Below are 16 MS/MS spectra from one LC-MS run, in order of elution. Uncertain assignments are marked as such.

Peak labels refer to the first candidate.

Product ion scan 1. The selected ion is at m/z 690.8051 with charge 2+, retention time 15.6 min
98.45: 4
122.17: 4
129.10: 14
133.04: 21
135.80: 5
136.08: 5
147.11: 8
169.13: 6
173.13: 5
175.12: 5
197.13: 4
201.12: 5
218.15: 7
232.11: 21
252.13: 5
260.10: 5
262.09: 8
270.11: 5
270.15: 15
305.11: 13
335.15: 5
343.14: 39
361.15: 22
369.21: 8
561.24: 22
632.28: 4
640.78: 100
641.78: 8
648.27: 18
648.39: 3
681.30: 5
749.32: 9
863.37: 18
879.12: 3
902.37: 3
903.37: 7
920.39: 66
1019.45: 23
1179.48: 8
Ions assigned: 175.12 -> y1 +R; 335.15 -> y2 +C[+57.0215]; 561.24 -> y4 +PE; 648.27 -> y5 +S; 749.32 -> y6 +T; 863.37 -> y7 +N; 920.39 -> y8 +G; 1019.45 -> y9 +V; 1179.48 -> y10 +C[+57.0215]; 201.12 -> b2 +VT; 361.15 -> b3 +C[+57.0215]; 902.37 -> y8-H2O; 343.14 -> b3-H2O; 173.13 -> a2; 681.30 -> prec-H2O(2+); 232.11 -> C[+57.0215]V-CO internal; 260.10 -> C[+57.0215]V internal; 262.09 -> TC[+57.0215] internal; 133.04 -> immonium C(cam); 903.37 -> y8-H2O isotope
Possible sequences:
1. VTC[+57.0215]VGNTSPEC[+57.0215]R as its M+1 isotope | 0.99

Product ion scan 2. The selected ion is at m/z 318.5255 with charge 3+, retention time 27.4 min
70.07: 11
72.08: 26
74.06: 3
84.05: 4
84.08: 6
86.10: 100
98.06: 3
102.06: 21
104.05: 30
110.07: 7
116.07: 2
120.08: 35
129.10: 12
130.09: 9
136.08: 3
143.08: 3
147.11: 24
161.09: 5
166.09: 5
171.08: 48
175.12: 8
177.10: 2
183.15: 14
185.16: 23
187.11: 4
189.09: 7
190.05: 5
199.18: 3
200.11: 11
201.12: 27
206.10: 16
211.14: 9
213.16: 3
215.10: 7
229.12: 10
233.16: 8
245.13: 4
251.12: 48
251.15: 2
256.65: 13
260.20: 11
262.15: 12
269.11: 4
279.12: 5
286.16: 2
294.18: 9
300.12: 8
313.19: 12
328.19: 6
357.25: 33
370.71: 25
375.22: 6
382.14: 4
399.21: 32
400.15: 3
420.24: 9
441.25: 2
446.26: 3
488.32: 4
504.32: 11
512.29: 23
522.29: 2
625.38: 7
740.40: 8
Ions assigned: 175.12 -> y1 +R; 262.15 -> y2 +S; 399.21 -> y3 +H; 200.11 -> y3(2+); 512.29 -> y4 +L; 256.65 -> y4(2+); 625.38 -> y5 +L; 313.19 -> y5(2+); 740.40 -> y6 +D; 370.71 -> y6(2+); 420.24 -> y7(2+) +V; 213.16 -> b2 +LV; 328.19 -> b3 +D; 185.16 -> a2; 72.08 -> immonium V; 86.10 -> immonium L/I; 110.07 -> immonium H
Possible sequences:
1. LVDLLHSR as its M+1 isotope | 0.99

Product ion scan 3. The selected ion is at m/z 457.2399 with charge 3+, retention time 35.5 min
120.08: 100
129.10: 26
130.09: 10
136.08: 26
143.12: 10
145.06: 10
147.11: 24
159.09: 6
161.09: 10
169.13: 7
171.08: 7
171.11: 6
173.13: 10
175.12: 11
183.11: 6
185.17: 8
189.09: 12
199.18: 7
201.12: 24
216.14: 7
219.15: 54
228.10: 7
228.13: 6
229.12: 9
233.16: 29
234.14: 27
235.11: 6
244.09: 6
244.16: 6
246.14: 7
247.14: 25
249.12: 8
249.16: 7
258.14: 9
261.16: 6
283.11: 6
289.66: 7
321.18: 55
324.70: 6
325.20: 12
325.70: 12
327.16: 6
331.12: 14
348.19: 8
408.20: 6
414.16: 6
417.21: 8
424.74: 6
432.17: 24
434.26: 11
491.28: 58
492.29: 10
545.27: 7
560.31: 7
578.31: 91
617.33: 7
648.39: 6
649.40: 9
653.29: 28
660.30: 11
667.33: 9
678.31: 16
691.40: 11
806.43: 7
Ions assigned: 147.11 -> y1 +K; 234.14 -> y2 +S; 321.18 -> y3 +S; 161.09 -> y3(2+); 434.26 -> y4 +I; 491.28 -> y5 +G; 246.14 -> y5(2+); 578.31 -> y6 +S; 289.66 -> y6(2+); 691.40 -> y7 +L; 806.43 -> y8 +D; 247.14 -> b2 +VF; 348.19 -> b3 +T; 678.31 -> b7; 129.10 -> y1-H2O; 130.09 -> y1-NH3; 216.14 -> y2-H2O; 560.31 -> y6-H2O; 417.21 -> b4-H2O; 545.27 -> b6-H2O; 660.30 -> b7-H2O; 219.15 -> a2; 143.12 -> GI-CO internal; 145.06 -> SG internal; 171.08 -> TS-H2O internal; 171.11 -> GI internal; 173.13 -> LS-CO internal; 183.11 -> LS-H2O internal; 189.09 -> TS internal; 201.12 -> LS internal; 229.12 -> DL internal; 244.09 -> GAD internal; 249.12 -> FT internal; 258.14 -> LSG internal; 331.12 -> SGAD internal; 120.08 -> immonium F
Possible sequences:
1. VFTSGADLSGISSK as its M+1 isotope | 0.99

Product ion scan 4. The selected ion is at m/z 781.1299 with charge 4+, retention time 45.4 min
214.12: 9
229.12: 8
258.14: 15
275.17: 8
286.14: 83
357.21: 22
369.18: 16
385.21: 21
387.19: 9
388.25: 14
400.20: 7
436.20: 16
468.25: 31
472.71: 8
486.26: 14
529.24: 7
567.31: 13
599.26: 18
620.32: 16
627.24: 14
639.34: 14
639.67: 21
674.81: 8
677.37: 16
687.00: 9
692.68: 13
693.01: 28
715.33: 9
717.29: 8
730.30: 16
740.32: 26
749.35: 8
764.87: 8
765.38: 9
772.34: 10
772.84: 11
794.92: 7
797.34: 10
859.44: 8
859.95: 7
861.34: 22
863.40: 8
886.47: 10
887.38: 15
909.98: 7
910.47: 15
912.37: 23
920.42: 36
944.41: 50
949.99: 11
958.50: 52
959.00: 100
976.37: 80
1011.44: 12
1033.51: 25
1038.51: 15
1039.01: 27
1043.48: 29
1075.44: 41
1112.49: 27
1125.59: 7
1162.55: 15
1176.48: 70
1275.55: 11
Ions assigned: 275.17 -> y2 +QK; 388.25 -> y3 +I; 1125.59 -> y10; 794.92 -> y14(2+); 859.44 -> y15(2+) +E; 909.98 -> y16(2+) +T; 958.50 -> y17(2+) +P; 639.34 -> y17(3+); 1038.51 -> y18(2+) +C[+57.0215]; 692.68 -> y18(3+); 627.24 -> b6; 740.32 -> b7 +I; 887.38 -> b8 +F; 944.41 -> b9 +G; 472.71 -> b9(2+); 1043.48 -> b10 +V; 258.14 -> y2-NH3; 486.26 -> y9-NH3(2+); 949.99 -> y17-NH3(2+); 920.42 -> b17-NH3(2+); 286.14 -> GDL internal; 385.21 -> GDLV internal; 639.67 -> y17(3+) isotope; 693.01 -> y18(3+) isotope; 910.47 -> y16(2+) isotope; 959.00 -> y17(2+) isotope; 1039.01 -> y18(2+) isotope
Possible sequences:
1. SGHETDIFGVC[+57.0215]PTEVVQHHESGDLVIQK as its M+3 isotope | 0.90

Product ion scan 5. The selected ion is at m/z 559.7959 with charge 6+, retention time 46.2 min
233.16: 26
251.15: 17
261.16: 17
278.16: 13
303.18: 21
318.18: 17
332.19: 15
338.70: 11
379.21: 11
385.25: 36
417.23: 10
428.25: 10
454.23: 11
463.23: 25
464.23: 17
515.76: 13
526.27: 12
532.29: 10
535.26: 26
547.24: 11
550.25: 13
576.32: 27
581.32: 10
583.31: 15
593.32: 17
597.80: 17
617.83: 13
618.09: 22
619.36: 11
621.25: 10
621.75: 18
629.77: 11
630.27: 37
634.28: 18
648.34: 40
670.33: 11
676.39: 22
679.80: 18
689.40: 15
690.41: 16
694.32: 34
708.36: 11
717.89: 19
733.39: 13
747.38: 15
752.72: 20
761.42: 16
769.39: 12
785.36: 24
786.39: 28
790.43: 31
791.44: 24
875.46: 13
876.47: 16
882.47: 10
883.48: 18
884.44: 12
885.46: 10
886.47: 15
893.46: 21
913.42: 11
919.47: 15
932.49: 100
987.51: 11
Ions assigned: 385.25 -> y3 +PIR; 619.36 -> y5 +PH; 676.39 -> y6 +G; 338.70 -> y6(2+); 919.47 -> y8 +NE; 597.80 -> y10(2+) +FQ; 733.39 -> y13(2+) +SAI; 752.72 -> y20(3+); 790.43 -> y21(3+) +L; 251.15 -> b2 +LH; 379.21 -> b4 +GA; 526.27 -> b5 +F; 583.31 -> b6 +G; 670.33 -> b7 +S; 785.36 -> b8 +D; 987.51 -> b19(2+); 515.76 -> y9-NH3(2+); 717.89 -> b14-H2O(2+)
Possible sequences:
1. LHGAFGSDVVLLSRPEHASAIFQNEGPHPIR as its M+2 isotope | 0.98

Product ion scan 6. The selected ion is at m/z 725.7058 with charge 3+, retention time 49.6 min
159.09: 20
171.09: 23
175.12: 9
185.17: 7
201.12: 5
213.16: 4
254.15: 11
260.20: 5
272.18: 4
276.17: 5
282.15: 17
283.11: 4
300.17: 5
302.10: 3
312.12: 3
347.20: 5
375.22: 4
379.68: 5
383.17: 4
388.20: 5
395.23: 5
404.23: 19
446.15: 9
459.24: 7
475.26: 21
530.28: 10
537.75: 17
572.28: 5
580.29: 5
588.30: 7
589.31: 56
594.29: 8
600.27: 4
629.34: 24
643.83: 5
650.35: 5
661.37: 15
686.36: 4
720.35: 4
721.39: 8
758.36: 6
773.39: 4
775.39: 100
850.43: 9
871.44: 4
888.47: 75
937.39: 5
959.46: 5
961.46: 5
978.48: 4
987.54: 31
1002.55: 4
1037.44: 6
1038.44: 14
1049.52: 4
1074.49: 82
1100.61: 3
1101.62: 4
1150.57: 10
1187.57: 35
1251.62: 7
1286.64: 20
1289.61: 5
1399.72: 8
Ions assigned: 175.12 -> y1 +R; 276.17 -> y2 +T; 347.20 -> y3 +A; 404.23 -> y4 +G; 475.26 -> y5 +A; 589.31 -> y6 +N; 775.39 -> y7 +W; 388.20 -> y7(2+); 888.47 -> y8 +I; 987.54 -> y9 +V; 459.24 -> b4; 530.28 -> b5 +A; 629.34 -> b6 +V; 773.39 -> b8 +GS; 959.46 -> b10 +DA; 1074.49 -> b11 +D; 537.75 -> b11(2+); 1187.57 -> b12 +I; 594.29 -> b12(2+); 1286.64 -> b13 +V; 643.83 -> b13(2+); 1399.72 -> b14 +I; 850.43 -> b16(2+) +WN; 572.28 -> y6-NH3; 758.36 -> y7-NH3; 379.68 -> y7-NH3(2+); 871.44 -> y8-NH3; 185.17 -> IV-CO internal; 213.16 -> IV internal; 272.18 -> IW-CO internal; 300.17 -> IW internal; 302.10 -> DAD internal; 159.09 -> immonium W
Possible sequences:
1. KGC[+57.0215]IAVGSDADIVIWNAGATR as its M+1 isotope | 0.99

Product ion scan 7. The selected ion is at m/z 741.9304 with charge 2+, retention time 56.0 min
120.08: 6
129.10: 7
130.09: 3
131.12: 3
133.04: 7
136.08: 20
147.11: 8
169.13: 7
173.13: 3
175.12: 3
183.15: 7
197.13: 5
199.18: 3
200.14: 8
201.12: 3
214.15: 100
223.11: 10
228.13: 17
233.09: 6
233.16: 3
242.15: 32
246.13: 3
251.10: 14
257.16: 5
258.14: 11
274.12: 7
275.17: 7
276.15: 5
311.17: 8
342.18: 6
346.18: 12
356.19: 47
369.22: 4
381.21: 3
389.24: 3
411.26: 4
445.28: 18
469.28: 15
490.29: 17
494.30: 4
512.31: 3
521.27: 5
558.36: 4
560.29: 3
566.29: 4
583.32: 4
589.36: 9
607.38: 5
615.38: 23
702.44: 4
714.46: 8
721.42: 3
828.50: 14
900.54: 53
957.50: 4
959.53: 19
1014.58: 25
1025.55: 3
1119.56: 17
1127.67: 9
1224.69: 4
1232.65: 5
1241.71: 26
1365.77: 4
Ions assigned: 147.11 -> y1 +K; 276.15 -> y2 +E; 389.24 -> y3 +I; 490.29 -> y4 +T; 589.36 -> y5 +V; 702.44 -> y6 +L; 900.54 -> y8 +PT; 1014.58 -> y9 +N; 1127.67 -> y10 +L; 1241.71 -> y11 +N; 242.15 -> b2 +[+57.0215]-AL; 356.19 -> b3 +N; 469.28 -> b4 +L; 583.32 -> b5 +N; 129.10 -> y1-H2O; 130.09 -> y1-NH3; 258.14 -> y2-H2O; 1224.69 -> y11-NH3; 566.29 -> b5-NH3; 214.15 -> a2; 173.13 -> VT-CO internal; 200.14 -> LN-CO internal; 201.12 -> VT internal; 228.13 -> LN internal; 342.18 -> NLN internal; 411.26 -> PTLV internal
Possible sequences:
1. [+57.0215]-ALNLNPTLVTIEK | 0.70

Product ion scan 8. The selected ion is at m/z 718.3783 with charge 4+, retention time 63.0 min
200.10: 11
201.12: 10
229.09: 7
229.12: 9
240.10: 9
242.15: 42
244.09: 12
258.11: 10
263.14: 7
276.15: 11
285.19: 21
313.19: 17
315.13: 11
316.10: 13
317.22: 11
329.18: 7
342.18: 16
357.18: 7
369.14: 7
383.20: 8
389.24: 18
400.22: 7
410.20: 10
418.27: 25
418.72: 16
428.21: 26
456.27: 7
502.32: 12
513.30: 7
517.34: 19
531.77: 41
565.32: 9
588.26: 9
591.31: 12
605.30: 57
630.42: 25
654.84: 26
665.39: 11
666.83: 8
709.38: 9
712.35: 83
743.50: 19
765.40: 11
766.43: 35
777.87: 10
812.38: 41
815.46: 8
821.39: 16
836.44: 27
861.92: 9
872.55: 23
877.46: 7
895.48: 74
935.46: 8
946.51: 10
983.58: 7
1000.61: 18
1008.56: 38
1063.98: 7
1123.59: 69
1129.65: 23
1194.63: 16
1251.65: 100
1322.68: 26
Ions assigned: 317.22 -> y3 +GIK; 418.27 -> y4 +T; 517.34 -> y5 +V; 630.42 -> y6 +L; 743.50 -> y7 +I; 872.55 -> y8 +E; 1000.61 -> y9 +Q; 1129.65 -> y10 +E; 565.32 -> b5; 765.40 -> b7 +AE; 383.20 -> b7(2+); 836.44 -> b8 +A; 418.72 -> b8(2+); 531.77 -> b10(2+) +PE; 605.30 -> b11(2+) +F; 654.84 -> b12(2+) +V; 712.35 -> b13(2+) +D; 777.87 -> b14(2+) +M; 821.39 -> b15(2+) +S; 201.12 -> y4-NH3(2+); 983.58 -> y9-NH3; 895.48 -> y16-H2O(2+); 812.38 -> b15-H2O(2+); 861.92 -> b16-H2O(2+); 229.12 -> VE internal; 240.10 -> EQ-H2O internal; 258.11 -> EQ internal; 357.18 -> VEQ internal
Possible sequences:
1. RASIHAEAPEFVDMSVEQEILVTGIK as its M+1 isotope | 0.99

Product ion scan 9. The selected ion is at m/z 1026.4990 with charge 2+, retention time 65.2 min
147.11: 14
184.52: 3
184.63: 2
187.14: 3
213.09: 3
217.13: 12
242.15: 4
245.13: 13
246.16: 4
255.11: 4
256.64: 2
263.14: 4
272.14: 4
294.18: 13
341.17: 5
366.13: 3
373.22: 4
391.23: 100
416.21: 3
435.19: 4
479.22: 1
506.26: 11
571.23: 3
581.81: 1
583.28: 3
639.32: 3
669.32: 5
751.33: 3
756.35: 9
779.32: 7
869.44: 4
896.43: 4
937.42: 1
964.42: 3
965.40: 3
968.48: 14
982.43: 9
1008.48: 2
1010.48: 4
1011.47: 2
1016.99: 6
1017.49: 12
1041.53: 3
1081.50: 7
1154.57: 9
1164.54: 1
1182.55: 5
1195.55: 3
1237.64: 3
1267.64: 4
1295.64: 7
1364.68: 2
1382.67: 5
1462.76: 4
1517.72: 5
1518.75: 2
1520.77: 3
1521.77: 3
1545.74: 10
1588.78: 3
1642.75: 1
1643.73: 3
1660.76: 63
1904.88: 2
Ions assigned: 147.11 -> y1 +K; 294.18 -> y2 +F; 391.23 -> y3 +P; 506.26 -> y4 +D; 669.32 -> y5 +Y; 756.35 -> y6 +S; 869.44 -> y7 +L; 1041.53 -> y9 +AT; 968.48 -> y16(2+); 272.14 -> b2 +DR; 435.19 -> b3 +Y; 896.43 -> b7; 1081.50 -> b9 +NA; 1182.55 -> b10 +T; 1295.64 -> b11 +L; 1382.67 -> b12 +S; 1545.74 -> b13 +Y; 1660.76 -> b14 +D; 1904.88 -> b16 +PF; 373.22 -> y3-H2O; 255.11 -> b2-NH3; 1164.54 -> b10-H2O; 639.32 -> b11-H2O(2+); 1642.75 -> b14-H2O; 1643.73 -> b14-NH3; 1154.57 -> a10; 1267.64 -> a11; 1016.99 -> prec-H2O(2+); 1017.49 -> prec-NH3(2+); 213.09 -> DP internal; 217.13 -> PF-CO internal; 245.13 -> PF internal; 366.13 -> SYD internal; 479.22 -> LSYD internal
Possible sequences:
1. DRYFSNLNATLSYDPFK as its M+1 isotope | 0.99

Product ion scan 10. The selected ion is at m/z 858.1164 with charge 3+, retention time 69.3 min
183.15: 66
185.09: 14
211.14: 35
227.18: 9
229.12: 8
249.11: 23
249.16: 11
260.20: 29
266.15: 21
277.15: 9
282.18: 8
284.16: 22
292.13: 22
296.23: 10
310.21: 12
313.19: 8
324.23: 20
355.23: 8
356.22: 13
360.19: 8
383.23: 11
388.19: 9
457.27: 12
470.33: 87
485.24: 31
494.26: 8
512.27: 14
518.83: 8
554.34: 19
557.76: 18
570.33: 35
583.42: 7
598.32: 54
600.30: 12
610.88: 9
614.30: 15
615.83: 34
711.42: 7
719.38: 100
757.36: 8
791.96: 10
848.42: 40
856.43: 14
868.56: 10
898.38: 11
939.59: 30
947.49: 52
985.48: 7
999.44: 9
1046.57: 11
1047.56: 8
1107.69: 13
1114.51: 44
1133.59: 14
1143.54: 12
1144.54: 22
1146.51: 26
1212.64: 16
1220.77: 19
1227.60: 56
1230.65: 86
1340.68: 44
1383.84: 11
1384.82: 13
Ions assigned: 719.38 -> y7; 360.19 -> y7(2+); 848.42 -> y8 +E; 947.49 -> y9 +V; 1046.57 -> y10 +V; 1133.59 -> y11 +S; 1230.65 -> y12 +P; 615.83 -> y12(2+); 292.13 -> b2 +YQ; 757.36 -> b6; 856.43 -> b7 +V; 985.48 -> b8 +E; 1114.51 -> b9 +E; 557.76 -> b9(2+); 1227.60 -> b10 +I; 614.30 -> b10(2+); 1340.68 -> b11 +I; 1212.64 -> y12-H2O; 183.15 -> IP-CO internal; 185.09 -> PS internal; 211.14 -> IP internal; 227.18 -> II internal; 229.12 -> VE internal; 266.15 -> PSV-H2O internal; 284.16 -> PSV internal; 324.23 -> IIP internal; 356.22 -> EII internal; 383.23 -> PSVV internal; 512.27 -> PSVVE internal
Possible sequences:
1. YQNTLHVEEIIPSVVEPSFGVGR as its M+2 isotope | 0.99

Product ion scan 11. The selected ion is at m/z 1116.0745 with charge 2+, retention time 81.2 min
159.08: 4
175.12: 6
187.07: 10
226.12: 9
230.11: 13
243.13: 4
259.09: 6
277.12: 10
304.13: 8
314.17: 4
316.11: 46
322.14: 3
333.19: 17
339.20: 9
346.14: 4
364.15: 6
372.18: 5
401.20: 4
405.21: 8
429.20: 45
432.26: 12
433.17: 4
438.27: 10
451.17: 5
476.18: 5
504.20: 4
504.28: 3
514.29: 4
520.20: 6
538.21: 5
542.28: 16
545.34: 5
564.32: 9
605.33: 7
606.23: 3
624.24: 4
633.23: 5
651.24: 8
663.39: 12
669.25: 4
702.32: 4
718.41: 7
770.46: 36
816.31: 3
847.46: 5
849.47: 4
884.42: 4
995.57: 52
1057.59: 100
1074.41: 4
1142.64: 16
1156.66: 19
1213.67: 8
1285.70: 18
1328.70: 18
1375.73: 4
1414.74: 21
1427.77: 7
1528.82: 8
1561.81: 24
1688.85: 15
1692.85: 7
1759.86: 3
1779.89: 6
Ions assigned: 333.19 -> y2 +WK; 432.26 -> y3 +V; 545.34 -> y4 +I; 770.46 -> y6 +PQ; 995.57 -> y8 +PQ; 1142.64 -> y9 +F; 1213.67 -> y10 +A; 1328.70 -> y11 +D; 1427.77 -> y12 +V; 1528.82 -> y13 +T; 1688.85 -> y14 +C[+57.0215]; 187.07 -> b2 +DA; 316.11 -> b3 +E; 429.20 -> b4 +L; 542.28 -> b5 +I; 702.32 -> b6 +C[+57.0215]; 884.42 -> b8-H2O; 159.08 -> a2; 401.20 -> a4; 514.29 -> a5; 226.12 -> PQ internal; 243.13 -> EL internal; 314.17 -> AEL internal; 339.20 -> PQI internal; 438.27 -> PQIV internal; 476.18 -> C[+57.0215]TVD internal; 564.32 -> PQPQI internal
Possible sequences:
1. DAELIC[+57.0215]TVDAFPQPQIVWK as its M+1 isotope | 0.90

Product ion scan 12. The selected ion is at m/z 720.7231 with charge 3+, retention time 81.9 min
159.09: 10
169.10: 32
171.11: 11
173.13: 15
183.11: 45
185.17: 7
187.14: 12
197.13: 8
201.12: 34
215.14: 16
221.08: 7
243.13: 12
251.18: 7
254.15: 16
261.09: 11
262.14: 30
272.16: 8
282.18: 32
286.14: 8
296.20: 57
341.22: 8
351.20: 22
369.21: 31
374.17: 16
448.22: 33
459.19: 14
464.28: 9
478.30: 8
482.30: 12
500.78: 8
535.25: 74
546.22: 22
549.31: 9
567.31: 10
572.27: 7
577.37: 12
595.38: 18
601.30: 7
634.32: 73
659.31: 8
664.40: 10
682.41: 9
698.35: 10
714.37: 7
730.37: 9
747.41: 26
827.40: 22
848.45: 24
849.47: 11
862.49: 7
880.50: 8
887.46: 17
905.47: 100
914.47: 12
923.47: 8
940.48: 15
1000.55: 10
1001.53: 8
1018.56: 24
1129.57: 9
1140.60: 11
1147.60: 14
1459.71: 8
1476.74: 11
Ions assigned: 262.14 -> y2 +DK; 448.22 -> y3 +W; 535.25 -> y4 +S; 634.32 -> y5 +V; 747.41 -> y6 +I; 848.45 -> y7 +T; 905.47 -> y8 +G; 1018.56 -> y9 +L; 1147.60 -> y10 +E; 1476.74 -> y13 +PTM; 201.12 -> b2 +VT; 482.30 -> b5 +LPA; 595.38 -> b6 +L; 682.41 -> b7 +S; 1140.60 -> b11; 730.37 -> y6-NH3; 887.46 -> y8-H2O; 1000.55 -> y9-H2O; 1001.53 -> y9-NH3; 500.78 -> y9-H2O(2+); 1459.71 -> y13-NH3; 914.47 -> y17-NH3(2+); 183.11 -> b2-H2O; 296.20 -> b3-H2O; 464.28 -> b5-H2O; 577.37 -> b6-H2O; 664.40 -> b7-H2O; 173.13 -> a2; 714.37 -> prec-NH3(3+); 169.10 -> PA internal; 171.11 -> LG internal; 187.14 -> TL-CO internal; 197.13 -> TL-H2O internal; 215.14 -> TL internal; 243.13 -> EL internal; 254.15 -> ALS-H2O internal; 261.09 -> ME internal; 272.16 -> ALS internal; 282.18 -> LPA internal; 286.14 -> SPT internal; 369.21 -> PALS internal; 459.19 -> PTME internal; 567.31 -> PALSPT internal; 572.27 -> PTMEL internal; 159.09 -> immonium W
Possible sequences:
1. VTLPALSPTMELGTIVSWDK as its M+2 isotope | 0.99

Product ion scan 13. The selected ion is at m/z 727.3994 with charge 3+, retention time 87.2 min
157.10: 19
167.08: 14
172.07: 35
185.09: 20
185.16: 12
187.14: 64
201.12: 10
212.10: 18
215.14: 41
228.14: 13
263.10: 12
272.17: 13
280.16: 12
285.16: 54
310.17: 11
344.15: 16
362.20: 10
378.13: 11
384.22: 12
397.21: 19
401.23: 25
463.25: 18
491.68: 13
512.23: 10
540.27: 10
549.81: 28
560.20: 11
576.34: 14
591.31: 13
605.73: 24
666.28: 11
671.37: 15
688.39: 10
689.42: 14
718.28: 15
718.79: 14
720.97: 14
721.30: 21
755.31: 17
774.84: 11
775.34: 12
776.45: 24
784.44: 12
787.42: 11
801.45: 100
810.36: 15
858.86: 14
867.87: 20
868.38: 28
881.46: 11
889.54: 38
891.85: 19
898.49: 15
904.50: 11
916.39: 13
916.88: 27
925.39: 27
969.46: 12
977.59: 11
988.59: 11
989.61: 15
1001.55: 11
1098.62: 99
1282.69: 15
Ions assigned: 591.31 -> y5; 801.45 -> y7 +PL; 401.23 -> y7(2+); 1098.62 -> y10 +PSL; 549.81 -> y10(2+); 1282.69 -> y12 +PS; 215.14 -> b2 +TL; 671.37 -> b6; 898.49 -> b8 +LN; 540.27 -> b5-H2O; 881.46 -> b8-NH3; 187.14 -> a2; 344.15 -> LDD internal
Possible sequences:
1. TLLDDLLNPSPSLPLS[+27.9949]SITR | 0.15
2. TLLDDLLNPSPSLPLSS[+27.9949]ITR | 0.15
3. TLLDDLLNPSPSLPLSSIT[+27.9949]R | 0.05

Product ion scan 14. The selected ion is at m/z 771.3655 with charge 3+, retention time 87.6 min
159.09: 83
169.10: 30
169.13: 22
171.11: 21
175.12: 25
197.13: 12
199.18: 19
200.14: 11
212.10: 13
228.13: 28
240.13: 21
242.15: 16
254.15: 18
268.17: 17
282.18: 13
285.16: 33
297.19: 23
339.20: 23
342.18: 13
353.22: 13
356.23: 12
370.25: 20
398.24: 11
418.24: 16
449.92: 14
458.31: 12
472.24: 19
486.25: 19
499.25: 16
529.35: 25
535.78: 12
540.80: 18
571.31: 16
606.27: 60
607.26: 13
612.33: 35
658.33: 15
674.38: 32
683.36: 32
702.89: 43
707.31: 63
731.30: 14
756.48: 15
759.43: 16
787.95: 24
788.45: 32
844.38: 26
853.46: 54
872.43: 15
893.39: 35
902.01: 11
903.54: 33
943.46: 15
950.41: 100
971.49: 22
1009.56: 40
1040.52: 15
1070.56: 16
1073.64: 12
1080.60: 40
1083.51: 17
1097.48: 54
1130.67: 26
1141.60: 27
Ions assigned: 175.12 -> y1 +R; 606.27 -> y5; 707.31 -> y6 +T; 893.39 -> y7 +W; 950.41 -> y8 +G; 1097.48 -> y9 +F; 731.30 -> b7; 844.38 -> b8 +L; 943.46 -> b9 +V; 1083.51 -> b11-H2O; 159.09 -> immonium W
Possible sequences:
1. LSDSPC[+57.0215]ALVASLFGWTGNMER as its M+1 isotope | 0.90

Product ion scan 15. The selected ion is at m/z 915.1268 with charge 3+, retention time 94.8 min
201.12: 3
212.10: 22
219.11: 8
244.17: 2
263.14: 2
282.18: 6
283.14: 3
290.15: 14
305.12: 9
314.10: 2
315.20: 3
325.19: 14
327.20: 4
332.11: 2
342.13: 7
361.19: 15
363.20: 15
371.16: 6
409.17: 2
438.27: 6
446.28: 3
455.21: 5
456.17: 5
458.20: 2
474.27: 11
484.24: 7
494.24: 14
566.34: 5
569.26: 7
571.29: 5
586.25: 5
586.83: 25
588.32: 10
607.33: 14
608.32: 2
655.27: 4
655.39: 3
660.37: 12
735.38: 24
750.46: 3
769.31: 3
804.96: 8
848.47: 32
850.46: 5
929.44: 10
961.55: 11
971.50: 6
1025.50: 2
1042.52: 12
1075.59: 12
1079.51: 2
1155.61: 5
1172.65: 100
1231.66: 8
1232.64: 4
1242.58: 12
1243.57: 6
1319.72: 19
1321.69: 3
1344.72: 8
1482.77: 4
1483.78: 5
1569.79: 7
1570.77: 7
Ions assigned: 363.20 -> y3 +STR; 494.24 -> y4 +M; 607.33 -> y5 +L; 735.38 -> y6 +Q; 848.47 -> y7 +L; 961.55 -> y8 +I; 1075.59 -> y9 +N; 1172.65 -> y10 +P; 586.83 -> y10(2+); 1319.72 -> y11 +F; 660.37 -> y11(2+); 1482.77 -> y12 +Y; 1569.79 -> y13 +S; 219.11 -> b2 +FA; 290.15 -> b3 +A; 361.19 -> b4 +A; 474.27 -> b5 +I; 588.32 -> b6 +N; 929.44 -> b9 +PED; 1042.52 -> b10 +L; 1155.61 -> y10-NH3; 571.29 -> b6-NH3; 1025.50 -> b10-NH3; 1242.58 -> b12-H2O; 1243.57 -> b12-NH3; 446.28 -> a5; 212.10 -> NP internal; 325.19 -> INP internal; 327.20 -> AAAI internal; 342.13 -> PED internal; 438.27 -> PNIL internal; 455.21 -> PEDL internal; 456.17 -> NPED internal; 1483.78 -> y12 isotope
Possible sequences:
1. FAAAINPEDLMSYFPNILQLMSTR as its M+1 isotope | 0.99

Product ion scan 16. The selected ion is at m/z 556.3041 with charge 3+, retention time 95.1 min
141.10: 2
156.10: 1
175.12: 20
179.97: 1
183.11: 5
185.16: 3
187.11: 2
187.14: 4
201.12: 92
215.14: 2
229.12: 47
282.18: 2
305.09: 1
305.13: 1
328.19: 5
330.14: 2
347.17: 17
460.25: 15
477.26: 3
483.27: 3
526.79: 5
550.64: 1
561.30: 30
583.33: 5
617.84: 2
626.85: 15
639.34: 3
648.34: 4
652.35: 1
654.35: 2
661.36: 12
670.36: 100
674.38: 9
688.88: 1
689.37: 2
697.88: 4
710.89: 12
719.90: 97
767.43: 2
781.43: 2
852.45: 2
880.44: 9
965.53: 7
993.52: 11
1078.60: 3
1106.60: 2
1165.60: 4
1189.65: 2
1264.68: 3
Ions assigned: no ion series assigned
Possible sequences: no reliable match

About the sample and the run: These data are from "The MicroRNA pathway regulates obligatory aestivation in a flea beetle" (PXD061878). Taxonomy: Psylliodes chrysocephalus. The study asks whether the microRNA pathway regulates obligatory summer dormancy (aestivation) in the cabbage stem flea beetle. Female adults fed dsRNA against Dicer-1 and Drosha, or control dsRNA against GFP, were sampled before aestivation (5 days) and during aestivation (15 days), with controls also at 30 days. Whole-body proteomes were compared by label-free quantification. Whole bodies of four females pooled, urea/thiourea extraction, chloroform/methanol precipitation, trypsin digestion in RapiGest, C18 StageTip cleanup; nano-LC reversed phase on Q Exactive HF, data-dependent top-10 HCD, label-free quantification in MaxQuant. Sample conditions: material: whole body, adult females (pool of 4). The protein sample was treated with trypsin for digestion. Frag. method: HCD.